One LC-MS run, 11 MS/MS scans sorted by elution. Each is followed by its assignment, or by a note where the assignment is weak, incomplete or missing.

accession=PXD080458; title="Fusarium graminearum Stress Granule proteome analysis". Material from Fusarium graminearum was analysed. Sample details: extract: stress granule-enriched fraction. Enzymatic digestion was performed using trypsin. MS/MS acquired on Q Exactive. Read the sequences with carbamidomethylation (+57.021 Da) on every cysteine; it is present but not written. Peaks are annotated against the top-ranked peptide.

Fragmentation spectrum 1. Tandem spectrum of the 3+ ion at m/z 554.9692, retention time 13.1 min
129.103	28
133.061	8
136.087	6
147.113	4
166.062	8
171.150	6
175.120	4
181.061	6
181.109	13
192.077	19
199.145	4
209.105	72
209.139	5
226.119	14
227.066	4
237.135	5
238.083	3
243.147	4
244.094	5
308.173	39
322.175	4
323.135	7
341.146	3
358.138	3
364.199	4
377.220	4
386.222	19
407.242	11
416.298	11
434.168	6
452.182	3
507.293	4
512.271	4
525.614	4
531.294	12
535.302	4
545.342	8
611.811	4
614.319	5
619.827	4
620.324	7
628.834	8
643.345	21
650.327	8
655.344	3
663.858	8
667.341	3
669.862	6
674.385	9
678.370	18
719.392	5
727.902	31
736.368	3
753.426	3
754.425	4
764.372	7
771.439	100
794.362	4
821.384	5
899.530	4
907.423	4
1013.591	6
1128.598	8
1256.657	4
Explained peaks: y1-H2O (129.103) | y1 (147.113) | int VV-CO (171.150) | a2 (181.109) | int VV (199.145) | b2 (209.105) | int HV-CO (209.139) | int HV (237.135) | int NK (243.147) | int QD (244.094) | b3 (308.173) | int QDN (358.138) | y6-H2O++ (377.220) | y6++ (386.222) | b4 (407.242) | y3 (416.298) | y8++ (507.293) | y13+++ (531.294) | b5 (535.302) | y4 (545.342) | y10-H2O++ (619.827) | y10-NH3++ (620.324) | y10++ (628.834) | b6 (650.327) | y11-NH3++ (669.862) | y5 (674.385) | y11++ (678.370) | y12-NH3++ (719.392) | y12++ (727.902) | y6-H2O (753.426) | b7 (764.372) | y6 (771.439) | y7 (899.530) | y9 (1128.598) | y10 (1256.657)
Candidates, best first:
1. AHVVQDNKPEELRK (99%)
PTMs: none; Explained intensity: 73%; Protein match: Mediator of RNA polymerase II transcription subunit 18 (MED18, A0A2H3FJQ4); Residues: 219-232

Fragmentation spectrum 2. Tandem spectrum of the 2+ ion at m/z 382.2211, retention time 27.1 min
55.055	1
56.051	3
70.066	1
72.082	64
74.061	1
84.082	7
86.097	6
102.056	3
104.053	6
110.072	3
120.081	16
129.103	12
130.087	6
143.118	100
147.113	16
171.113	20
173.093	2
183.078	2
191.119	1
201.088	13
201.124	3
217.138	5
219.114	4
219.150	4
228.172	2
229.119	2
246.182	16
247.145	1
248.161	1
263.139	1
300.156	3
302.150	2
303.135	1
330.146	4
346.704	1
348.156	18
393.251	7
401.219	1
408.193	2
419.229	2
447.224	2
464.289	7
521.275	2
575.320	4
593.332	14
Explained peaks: imm V (72.082) | imm K-NH3 (84.082) | imm E (102.056) | imm F (120.081) | y1-H2O (129.103) | y1-NH3 (130.087) | a2 (143.118) | y1 (147.113) | b2 (171.113) | int EA-CO (173.093) | int EA-H2O (183.078) | int AF-CO (191.119) | int EA (201.088) | int VE-CO (201.124) | int AF (219.114) | int FV-CO (219.150) | y2-H2O (228.172) | int VE (229.119) | y2 (246.182) | int FV (247.145) | b3 (300.156) | int EAF-H2O (330.146) | y6++ (346.704) | int EAF (348.156) | y3 (393.251) | int VEAF (447.224) | y4 (464.289) | y5-H2O (575.320) | y5 (593.332)
Candidates, best first:
1. AVEAFVK (99%)
PTMs: none; Explained intensity: 90%; Protein match: Tetrapyrrole biosynthesis uroporphyrinogen III synthase domain-containing protein (FUG_LOCUS356387, A0A2H3GIJ2); Residues: 90-96

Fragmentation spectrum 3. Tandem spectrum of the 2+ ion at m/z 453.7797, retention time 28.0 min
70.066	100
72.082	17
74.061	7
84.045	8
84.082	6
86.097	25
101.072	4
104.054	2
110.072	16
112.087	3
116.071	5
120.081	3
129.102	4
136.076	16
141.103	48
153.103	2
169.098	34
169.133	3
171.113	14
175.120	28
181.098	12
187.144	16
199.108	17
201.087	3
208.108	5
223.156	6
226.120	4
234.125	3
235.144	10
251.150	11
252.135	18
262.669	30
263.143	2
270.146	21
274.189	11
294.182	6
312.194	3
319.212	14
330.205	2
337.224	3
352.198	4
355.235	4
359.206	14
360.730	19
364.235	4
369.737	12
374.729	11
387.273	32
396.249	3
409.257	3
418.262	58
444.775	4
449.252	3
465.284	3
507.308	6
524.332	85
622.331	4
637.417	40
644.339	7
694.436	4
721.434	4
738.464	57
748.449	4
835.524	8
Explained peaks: imm P (70.066) | imm V (72.082) | imm T (74.061) | imm L/I (86.097) | imm H (110.072) | imm R-NH3 (112.087) | a2 (141.103) | b2 (169.098) | int PT-CO (171.113) | y1 (175.120) | int PT-H2O (181.098) | int PT (199.108) | int IH-CO (223.156) | int IH (251.150) | b3-H2O (252.135) | y4++ (262.669) | b3 (270.146) | y2 (274.189) | int PTI-H2O (294.182) | int PTI (312.194) | y5++ (319.212) | int TIH (352.198) | y6-H2O++ (360.730) | int IHL (364.235) | y6++ (369.737) | y3 (387.273) | y7-H2O++ (409.257) | y7++ (418.262) | precursor-H2O++ (444.775) | int PTIH (449.252) | int TIHL (465.284) | y4-NH3 (507.308) | y4 (524.332) | y5 (637.417) | y6-NH3 (721.434) | y6 (738.464) | y7 (835.524)
Candidates, best first:
1. APTIHLVR (99%)
PTMs: none; Explained intensity: 84%; Protein match: Phosphoglycerate mutase family protein (FUG_LOCUS585, A0A2H3FLA1); Residues: 2-9

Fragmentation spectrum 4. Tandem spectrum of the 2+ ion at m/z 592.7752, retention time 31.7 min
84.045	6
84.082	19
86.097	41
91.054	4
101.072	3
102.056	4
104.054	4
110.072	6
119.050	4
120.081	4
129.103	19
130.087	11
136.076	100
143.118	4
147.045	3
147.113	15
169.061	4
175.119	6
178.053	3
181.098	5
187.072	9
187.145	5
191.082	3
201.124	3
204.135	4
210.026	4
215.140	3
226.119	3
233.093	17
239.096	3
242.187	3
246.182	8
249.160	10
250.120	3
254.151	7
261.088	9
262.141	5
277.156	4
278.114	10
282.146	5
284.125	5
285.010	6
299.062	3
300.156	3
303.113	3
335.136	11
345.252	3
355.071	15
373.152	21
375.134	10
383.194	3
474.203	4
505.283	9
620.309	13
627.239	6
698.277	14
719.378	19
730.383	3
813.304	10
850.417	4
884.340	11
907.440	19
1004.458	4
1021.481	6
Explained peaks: imm K-NH3 (84.082) | imm M (104.054) | y1-H2O (129.103) | y1-NH3 (130.087) | imm Y (136.076) | y1 (147.113) | y2 (246.182) | a2 (250.120) | b2-NH3 (261.088) | b2 (278.114) | int NGM (303.113) | b3 (335.136) | y3 (345.252) | int VDC (375.134) | int VDCV (474.203) | y4 (505.283) | y5 (620.309) | y6 (719.378) | y7 (850.417) | y8 (907.440) | y9-NH3 (1004.458) | y9 (1021.481)
Candidates, best first:
1. YNGMVDCVVK (99%)
PTMs: only the fixed ones; Explained intensity: 52%; Protein match: Uncharacterized protein (FUG_LOCUS648, A0A2H3G8R5); Residues: 145-154

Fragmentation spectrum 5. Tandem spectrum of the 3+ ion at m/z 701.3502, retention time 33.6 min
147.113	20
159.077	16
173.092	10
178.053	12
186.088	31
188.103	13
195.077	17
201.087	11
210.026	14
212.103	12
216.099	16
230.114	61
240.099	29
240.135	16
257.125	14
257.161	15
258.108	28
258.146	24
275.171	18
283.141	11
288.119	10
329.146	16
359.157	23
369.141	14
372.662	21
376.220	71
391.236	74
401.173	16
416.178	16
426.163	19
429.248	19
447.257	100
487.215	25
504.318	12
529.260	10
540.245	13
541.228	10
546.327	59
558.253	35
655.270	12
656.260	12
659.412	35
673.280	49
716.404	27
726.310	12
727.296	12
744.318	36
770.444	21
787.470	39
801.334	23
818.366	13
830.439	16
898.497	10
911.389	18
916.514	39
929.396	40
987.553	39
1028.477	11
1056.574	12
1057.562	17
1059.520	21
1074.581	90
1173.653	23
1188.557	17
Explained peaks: y1 (147.113) | int SA (159.077) | int AT (173.092) | int GQ (186.088) | int AE (201.087) | b2-H2O (212.103) | b2 (230.114) | int QE-H2O (240.099) | int AGQ (257.125) | y2-H2O (257.161) | int QE (258.108) | y2-NH3 (258.146) | y2 (275.171) | int SAE (288.119) | int EQA (329.146) | b3 (359.157) | y3 (376.220) | int SAEQ (416.178) | y4-H2O (429.248) | y4 (447.257) | b4 (487.215) | b5-H2O (540.245) | b5-NH3 (541.228) | y5 (546.327) | b5 (558.253) | b6-H2O (655.270) | b6-NH3 (656.260) | y6 (659.412) | b6 (673.280) | b7-H2O (726.310) | b7-NH3 (727.296) | b7 (744.318) | y7-NH3 (770.444) | y7 (787.470) | b8 (801.334) | y8-H2O (898.497) | b9-H2O (911.389) | y8 (916.514) | b9 (929.396) | y9 (987.553) | y10-H2O (1056.574) | y10-NH3 (1057.562) | y10 (1074.581) | y11 (1173.653)
Candidates, best first:
1. TQEQADAGQVSAEQLVATQK (99%)
PTMs: none; Explained intensity: 77%; Protein match: Cobalamin-independent methionine synthase MetE C-terminal/archaeal domain-containing protein (FUG_LOCUS114570, A0A2H3FLX8); Residues: 70-89
Likely co-fragmented peptide: NTEDNNPDIPFK/2 at m/z 702.32, with b2 (216.099) | y3 (391.236) | y4 (504.318) | y6 (716.404) | y7 (830.439) | y9 (1059.520) | y10 (1188.557)

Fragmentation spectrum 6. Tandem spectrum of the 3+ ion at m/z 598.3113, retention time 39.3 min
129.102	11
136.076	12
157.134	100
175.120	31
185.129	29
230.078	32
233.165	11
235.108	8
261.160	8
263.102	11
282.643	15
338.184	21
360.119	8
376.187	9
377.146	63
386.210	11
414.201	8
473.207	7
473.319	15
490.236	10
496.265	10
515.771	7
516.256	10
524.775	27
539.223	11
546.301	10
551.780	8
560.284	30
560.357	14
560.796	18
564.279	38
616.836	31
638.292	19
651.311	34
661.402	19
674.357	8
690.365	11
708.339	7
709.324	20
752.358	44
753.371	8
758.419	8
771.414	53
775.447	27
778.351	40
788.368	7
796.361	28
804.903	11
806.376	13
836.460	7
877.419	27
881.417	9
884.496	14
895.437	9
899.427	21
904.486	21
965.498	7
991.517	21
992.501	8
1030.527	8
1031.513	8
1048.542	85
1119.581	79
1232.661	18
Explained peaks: a2 (157.134) | y1 (175.120) | b2 (185.129) | int ND (230.078) | int FL-CO (233.165) | int DF-CO (235.108) | int FL (261.160) | int DF (263.102) | int DFL (376.187) | int NDF (377.146) | b4 (414.201) | y4 (473.319) | y9++ (496.265) | y10-H2O++ (515.771) | y10-NH3++ (516.256) | y10++ (524.775) | y11-NH3++ (551.780) | y11++ (560.284) | y5 (560.357) | y12++ (616.836) | y6 (661.402) | b6 (674.357) | y13++ (690.365) | y7-NH3 (758.419) | y7 (775.447) | y15++ (804.903) | y8 (904.486) | y9 (991.517) | y10-H2O (1030.527) | y10-NH3 (1031.513) | y10 (1048.542) | y11 (1119.581) | y12 (1232.661)
Candidates, best first:
1. AINDFLAGSENTSGLKR (99%)
PTMs: none; Explained intensity: 59%
Likely co-fragmented peptide: DGTAHGVASVFTSPEYR/3 at m/z 598.62, with y2 (338.184) | b6 (539.223) | y4 (564.279) | b7 (638.292) | y5 (651.311) | b8 (709.324) | y6 (752.358) | b9 (796.361) | y7 (899.427)

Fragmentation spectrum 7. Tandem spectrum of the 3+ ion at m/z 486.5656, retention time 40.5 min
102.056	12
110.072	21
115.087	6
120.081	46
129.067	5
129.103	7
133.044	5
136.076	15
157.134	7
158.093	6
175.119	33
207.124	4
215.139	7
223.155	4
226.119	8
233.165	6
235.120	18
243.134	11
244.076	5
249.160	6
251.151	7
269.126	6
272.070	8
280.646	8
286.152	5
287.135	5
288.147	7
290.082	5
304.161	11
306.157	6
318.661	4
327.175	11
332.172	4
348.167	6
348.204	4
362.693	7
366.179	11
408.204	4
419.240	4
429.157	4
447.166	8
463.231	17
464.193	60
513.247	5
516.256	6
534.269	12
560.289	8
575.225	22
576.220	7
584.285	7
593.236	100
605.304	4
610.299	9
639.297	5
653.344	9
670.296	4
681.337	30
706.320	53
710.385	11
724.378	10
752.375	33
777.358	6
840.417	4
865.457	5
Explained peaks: imm E (102.056) | imm H (110.072) | imm F (120.081) | imm C(cam) (133.044) | y1-NH3 (158.093) | y1 (175.119) | int PH-CO (207.124) | int LE-CO (215.139) | int HL-CO (223.155) | int PH (235.120) | int LE (243.134) | int HL (251.151) | int EC-H2O (272.070) | y2-H2O (286.152) | y2-NH3 (287.135) | b3-H2O (288.147) | int EC (290.082) | y2 (304.161) | b3 (306.157) | int PHL (348.204) | int HLD (366.179) | b4 (419.240) | y3-NH3 (447.166) | int PHLD (463.231) | y3 (464.193) | int HLDF (513.247) | b5-H2O (516.256) | b5 (534.269) | y4-H2O (575.225) | y4 (593.236) | int PHLDF (610.299) | a6 (653.344) | b6 (681.337) | y5 (706.320) | a7 (724.378) | b7 (752.375) | y6 (777.358) | b8 (865.457)
Candidates, best first:
1. APHLDFALECER (99%)
PTMs: only the fixed ones; Explained intensity: 79%; Protein match: Alpha/beta hydrolase fold-3 domain-containing protein (FUG_LOCUS568, A0A2H3FLB7); Residues: 314-325

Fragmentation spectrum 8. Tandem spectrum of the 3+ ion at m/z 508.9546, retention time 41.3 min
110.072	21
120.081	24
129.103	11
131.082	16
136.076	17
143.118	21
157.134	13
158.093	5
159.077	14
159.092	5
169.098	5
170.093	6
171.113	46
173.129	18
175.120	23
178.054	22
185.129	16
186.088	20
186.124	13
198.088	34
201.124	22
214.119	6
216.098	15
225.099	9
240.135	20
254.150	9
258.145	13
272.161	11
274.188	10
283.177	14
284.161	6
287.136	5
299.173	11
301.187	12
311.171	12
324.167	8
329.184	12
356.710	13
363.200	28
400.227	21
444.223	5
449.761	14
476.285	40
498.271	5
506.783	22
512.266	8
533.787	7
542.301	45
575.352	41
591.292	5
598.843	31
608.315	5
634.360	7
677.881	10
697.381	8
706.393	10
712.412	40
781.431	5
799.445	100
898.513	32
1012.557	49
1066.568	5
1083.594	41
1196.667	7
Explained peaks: imm H (110.072) | int SA-CO (131.082) | a2 (143.118) | int AL-CO (157.134) | y1-NH3 (158.093) | int SA (159.077) | b2 (171.113) | int IS-CO (173.129) | y1 (175.120) | int AL (185.129) | int AN (186.088) | int NV-CO (186.124) | int GSA-H2O (198.088) | int IS (201.124) | int NV (214.119) | int GSA (216.098) | int SH (225.099) | b3-H2O (240.135) | int SAL-H2O (254.150) | b3 (258.145) | int SAL (272.161) | int LAN (299.173) | a4 (301.187) | b4-H2O (311.171) | int VSH (324.167) | b4 (329.184) | y6++ (356.710) | y3 (363.200) | y7++ (400.227) | y8++ (449.761) | y4 (476.285) | y9-NH3++ (498.271) | y9++ (506.783) | y10-NH3++ (533.787) | y10++ (542.301) | y5 (575.352) | y11++ (598.843) | y12++ (634.360) | y13++ (677.881) | y14-H2O++ (697.381) | y14++ (706.393) | y6 (712.412) | y7-H2O (781.431) | y7 (799.445) | y8 (898.513) | y9 (1012.557) | y10-NH3 (1066.568) | y10 (1083.594)
Candidates, best first:
1. LGSALANVSHVISTR (99%)
PTMs: none; Explained intensity: 87%; Protein match: AMP-dependent synthetase/ligase domain-containing protein (FUG_LOCUS104027, A0A2H3FY31); Residues: 395-409

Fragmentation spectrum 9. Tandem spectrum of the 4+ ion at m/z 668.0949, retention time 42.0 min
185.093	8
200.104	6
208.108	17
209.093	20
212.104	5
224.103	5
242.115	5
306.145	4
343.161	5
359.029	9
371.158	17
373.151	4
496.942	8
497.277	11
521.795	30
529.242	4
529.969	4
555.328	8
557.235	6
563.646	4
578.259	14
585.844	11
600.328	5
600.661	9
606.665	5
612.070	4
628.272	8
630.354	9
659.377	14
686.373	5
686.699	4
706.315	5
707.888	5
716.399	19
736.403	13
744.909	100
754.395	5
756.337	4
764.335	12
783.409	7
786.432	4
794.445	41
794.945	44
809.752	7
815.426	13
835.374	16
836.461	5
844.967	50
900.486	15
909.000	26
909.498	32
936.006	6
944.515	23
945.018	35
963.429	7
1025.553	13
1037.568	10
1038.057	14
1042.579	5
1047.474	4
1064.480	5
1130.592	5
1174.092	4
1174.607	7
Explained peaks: int PS (185.093) | int AQ (200.104) | b2-H2O (208.108) | b2-NH3 (209.093) | int PSG-H2O (224.103) | int PSG (242.115) | b3-NH3 (306.145) | int PSGE (371.158) | int GEW (373.151) | y13+++ (496.942) | y13+++ iso1 (497.277) | y9++ (521.795) | y14+++ (529.969) | y5 (555.328) | int PSGEW (557.235) | y15+++ (563.646) | b6-H2O (578.259) | y10++ (585.844) | int PSGEWA (628.272) | y11++ (659.377) | y12-NH3++ (707.888) | y12++ (716.399) | y13-NH3++ (736.403) | y13++ (744.909) | b7-H2O (764.335) | y14++ (794.445) | y14++ iso1 (794.945) | y22+++ (815.426) | b8-H2O (835.374) | y15-NH3++ (836.461) | y15++ (844.967) | y16-NH3++ (900.486) | y16++ (909.000) | y16++ iso1 (909.498) | y17-NH3++ (936.006) | y17++ (944.515) | y17++ iso1 (945.018) | b9-H2O (963.429) | y9-NH3 (1025.553) | y18++ (1037.568) | y9 (1042.579) | b10-H2O (1064.480) | y20++ (1130.592) | y21++ (1174.092)
Candidates, best first:
1. QPPSGEWAQTVGNFKPAYRPVPSR (99%)
PTMs: none; Explained intensity: 85%; Protein match: Succinate dehydrogenase assembly factor 2, mitochondrial (FUG_LOCUS35159, A0A2H3FTM8); Residues: 154-177

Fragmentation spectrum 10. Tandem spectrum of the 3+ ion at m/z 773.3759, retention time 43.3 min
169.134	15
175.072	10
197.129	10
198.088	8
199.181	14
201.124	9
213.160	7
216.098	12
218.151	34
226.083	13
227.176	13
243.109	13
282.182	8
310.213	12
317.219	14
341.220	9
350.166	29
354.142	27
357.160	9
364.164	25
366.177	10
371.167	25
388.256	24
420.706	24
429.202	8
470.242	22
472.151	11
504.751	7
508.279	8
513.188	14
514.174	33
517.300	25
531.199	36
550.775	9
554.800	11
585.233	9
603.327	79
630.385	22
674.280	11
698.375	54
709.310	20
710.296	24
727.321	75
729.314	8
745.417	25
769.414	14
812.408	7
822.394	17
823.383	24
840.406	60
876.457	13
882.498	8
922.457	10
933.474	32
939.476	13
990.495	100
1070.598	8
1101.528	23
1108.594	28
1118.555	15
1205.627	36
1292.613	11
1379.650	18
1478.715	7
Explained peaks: int PV-CO (169.134) | int SS (175.072) | int PV (197.129) | int SQ-H2O (198.088) | y2-NH3 (201.124) | int VI (213.160) | int SQ (216.098) | y2 (218.151) | b2-NH3 (226.083) | b2 (243.109) | int PVI (310.213) | y3 (317.219) | b3-NH3 (354.142) | int CPV (357.160) | b3 (371.167) | y4 (388.256) | int DIEA (429.202) | int CPVI (470.242) | b4-H2O (513.188) | b4-NH3 (514.174) | y5 (517.300) | b4 (531.199) | y11-H2O++ (550.775) | y6 (630.385) | b6-H2O (709.310) | b6-NH3 (710.296) | b6 (727.321) | y7 (745.417) | a7 (812.408) | b7-H2O (822.394) | b7-NH3 (823.383) | b7 (840.406) | y8 (876.457) | y9 (933.474) | b8 (939.476) | y10 (990.495) | y11-NH3 (1101.528) | y11 (1118.555) | y13 (1292.613) | y14 (1379.650) | y15 (1478.715)
Candidates, best first:
1. QNQCPVIVSSSQGGMDIEAVAK (99%)
PTMs: only the fixed ones; Explained intensity: 67%; Protein match: Succinate--CoA ligase [ADP-forming] subunit beta, mitochondrial (FUG_LOCUS562353, A0A2H3HG16); Residues: 158-179

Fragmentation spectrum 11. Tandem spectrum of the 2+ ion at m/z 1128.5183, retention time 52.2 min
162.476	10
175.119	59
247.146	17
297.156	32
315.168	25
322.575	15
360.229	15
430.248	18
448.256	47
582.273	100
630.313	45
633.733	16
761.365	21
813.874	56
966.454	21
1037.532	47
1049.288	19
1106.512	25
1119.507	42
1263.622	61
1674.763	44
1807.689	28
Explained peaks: y1 (175.119) | b3-H2O (297.156) | b3 (315.168) | y4 (582.273) | b6 (630.313) | y13++ (813.874) | precursor-H2O++ (1119.507) | b15 (1674.763)
Candidates, best first:
1. VTNVSEMAEEAELRDMFER (60%)